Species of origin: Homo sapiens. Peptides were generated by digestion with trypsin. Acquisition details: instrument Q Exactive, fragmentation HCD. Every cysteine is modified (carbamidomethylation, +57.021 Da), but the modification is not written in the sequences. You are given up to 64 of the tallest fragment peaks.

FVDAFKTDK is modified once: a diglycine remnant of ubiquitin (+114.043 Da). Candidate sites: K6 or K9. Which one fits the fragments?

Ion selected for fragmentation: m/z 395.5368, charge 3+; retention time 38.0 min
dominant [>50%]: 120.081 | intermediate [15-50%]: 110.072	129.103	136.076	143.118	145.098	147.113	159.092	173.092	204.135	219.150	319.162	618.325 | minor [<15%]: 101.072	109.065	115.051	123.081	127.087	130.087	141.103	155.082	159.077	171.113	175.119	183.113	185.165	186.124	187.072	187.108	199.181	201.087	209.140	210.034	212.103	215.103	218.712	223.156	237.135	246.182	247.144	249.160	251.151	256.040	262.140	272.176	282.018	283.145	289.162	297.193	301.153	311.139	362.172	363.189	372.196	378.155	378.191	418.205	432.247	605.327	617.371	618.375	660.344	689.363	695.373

The residue carrying it is K6: FVDAFK[GG]TDK. The fragment evidence, y1 at 147.113, y2 at 262.140 and y3 at 363.189, agrees with K6 but not with K9.

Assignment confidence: 0.99
Explained peaks: 120.081 Imm-F, 129.103 y1-18, 130.087 y1-17, 147.113 y1, 173.092 y3-18^2+, 219.150 a2, 247.144 b2, 262.140 y2, 362.172 b3, 363.189 y3, 605.327 y4